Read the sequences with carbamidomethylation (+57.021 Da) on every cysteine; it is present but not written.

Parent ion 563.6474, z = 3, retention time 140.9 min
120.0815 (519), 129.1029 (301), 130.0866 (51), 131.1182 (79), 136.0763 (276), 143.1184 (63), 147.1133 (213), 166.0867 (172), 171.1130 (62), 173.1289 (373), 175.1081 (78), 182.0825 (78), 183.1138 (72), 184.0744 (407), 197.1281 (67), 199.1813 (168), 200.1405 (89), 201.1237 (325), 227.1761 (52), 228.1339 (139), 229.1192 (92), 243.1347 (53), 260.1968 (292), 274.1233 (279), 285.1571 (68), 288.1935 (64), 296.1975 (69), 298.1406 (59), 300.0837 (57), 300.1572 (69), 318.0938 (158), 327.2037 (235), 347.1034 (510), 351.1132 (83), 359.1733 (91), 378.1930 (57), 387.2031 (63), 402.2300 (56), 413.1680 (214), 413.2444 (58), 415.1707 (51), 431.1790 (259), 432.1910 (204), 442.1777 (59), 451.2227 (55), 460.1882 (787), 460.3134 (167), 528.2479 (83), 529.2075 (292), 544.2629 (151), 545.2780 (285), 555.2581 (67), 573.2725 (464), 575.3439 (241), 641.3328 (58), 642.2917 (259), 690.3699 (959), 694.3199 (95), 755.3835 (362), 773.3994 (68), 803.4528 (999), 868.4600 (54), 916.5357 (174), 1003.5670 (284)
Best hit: ICGEILSLLDDSLIK, probability 99%
PTMs: only the fixed ones
Elemental formula: C74H129N17O25S
Monoisotopic mass: 1687.9066 Da
Intensity explained: 67%
Backbone bonds with an ion: 11 of 14
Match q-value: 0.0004
Protein: 14-3-3 domain-containing protein (NEMVEDRAFT_v1g104509, A7S4S2)
Organism: Nematostella vectensis
Termini: one end was not made by the enzyme
Order not shown by the fragments: I1-C2, G3-E4, S12-L13
Annotated peaks:
129.10	y1-H2O
130.09	y1-NH3
147.11	y1
173.13	int LS-CO
183.11	int LS-H2O
199.18	int IL-CO
201.12	int LS
227.18	int IL
229.12	int LD
243.13	int EI
260.20	y2
274.12	b2
300.08	int DDS-H2O
300.16	int GEI
318.09	int DDS
347.10	int CGE
402.23	y7(2+)
431.18	int LDDS
432.19	a4
442.18	b4-H2O
460.19	b4
460.31	y4
545.28	a5
555.26	b5-H2O
573.27	b5
575.34	y5
690.37	y6
755.38	b7-H2O
803.45	y7
868.46	b8-H2O
916.54	y8
1003.57	y9

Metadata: Organism(s): Nematostella vectensis. Sample details: material: whole polyps (3 females pooled); strain: North Carolina population; treatment: control (20 °C, normal conditions). Digestion was done with trypsin. These are HCD spectra acquired on Q Exactive.